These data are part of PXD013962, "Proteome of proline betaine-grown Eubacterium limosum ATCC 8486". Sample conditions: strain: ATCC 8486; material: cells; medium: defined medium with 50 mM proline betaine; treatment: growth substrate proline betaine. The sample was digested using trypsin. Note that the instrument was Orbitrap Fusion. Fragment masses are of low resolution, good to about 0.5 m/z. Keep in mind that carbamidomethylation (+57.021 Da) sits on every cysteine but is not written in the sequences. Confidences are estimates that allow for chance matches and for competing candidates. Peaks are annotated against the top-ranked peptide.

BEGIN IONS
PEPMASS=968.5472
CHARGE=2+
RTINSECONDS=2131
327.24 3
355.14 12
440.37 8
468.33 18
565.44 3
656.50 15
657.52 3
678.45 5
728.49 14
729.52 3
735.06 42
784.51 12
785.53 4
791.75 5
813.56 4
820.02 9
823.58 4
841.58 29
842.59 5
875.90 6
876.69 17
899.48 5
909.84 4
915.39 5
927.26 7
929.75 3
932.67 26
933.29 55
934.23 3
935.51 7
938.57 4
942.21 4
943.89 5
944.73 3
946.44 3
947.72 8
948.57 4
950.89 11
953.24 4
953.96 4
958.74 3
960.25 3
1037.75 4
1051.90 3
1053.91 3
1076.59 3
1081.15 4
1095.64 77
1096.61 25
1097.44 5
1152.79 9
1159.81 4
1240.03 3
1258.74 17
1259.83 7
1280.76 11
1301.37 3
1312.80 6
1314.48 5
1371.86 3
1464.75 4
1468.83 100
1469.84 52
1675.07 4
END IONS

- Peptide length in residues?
  18 residues.

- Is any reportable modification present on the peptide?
  None.

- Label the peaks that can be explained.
    656.50 y6
  784.51 y7 +Q
  899.48 y8 +D
  1095.64 y10 +PV
  1258.74 y11 +Y
  1371.86 y12 +L
  1468.83 y13 +P
  735.06 y13^2
  820.02 y15^2 +GL
  876.69 y16^2 +I
  355.14 b4
  468.33 b5 +L
  565.44 b6 +P
  678.45 b7 +L
  841.58 b8 +Y
  938.57 b9 +P
  1037.75 b10 +V
  1152.79 b11 +D
  1280.76 b12 +Q
  1464.75 b14 +PS
  1675.07 b16 +PI
  823.58 b8-18
  327.24 a4
  440.37 a5
  813.56 a8
  657.52 y6 iso1
  785.53 y7 iso1
  842.59 b8 iso1
  1096.61 y10 iso1
  1259.83 y11 iso1
  1469.84 y13 iso1

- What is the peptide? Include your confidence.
  LAIGLPLYPVDQPSPISR (0.99)

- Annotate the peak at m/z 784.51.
  The peak at m/z 784.51 is y7: the last 7 residues (QPSPISR), charge 1+.